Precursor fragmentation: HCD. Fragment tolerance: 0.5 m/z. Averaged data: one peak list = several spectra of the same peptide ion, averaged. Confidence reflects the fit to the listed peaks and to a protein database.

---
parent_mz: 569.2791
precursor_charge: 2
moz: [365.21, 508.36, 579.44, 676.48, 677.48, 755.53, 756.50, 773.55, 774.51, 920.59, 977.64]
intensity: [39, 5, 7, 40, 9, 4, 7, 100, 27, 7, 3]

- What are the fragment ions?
  y4 (508.36), y5 +A (579.44), y6 +P (676.48), y7 +P (773.55), y8 +F (920.59), y9 +G (977.64), b3 +C[Carbamidomethyl]GF (365.21), y7-H2O (755.53), y7-NH3 (756.50), y6+i (677.48), y7+i (774.51)

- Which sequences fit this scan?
  C[Carbamidomethyl]GFPPAGYLR [confident]

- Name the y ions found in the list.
  y4, y5, y6, y7, y8 and y9.

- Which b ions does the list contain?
  b3.

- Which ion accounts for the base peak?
  m/z 773.55, ion y7, the last 7 residues (PPAGYLR), charge 1+.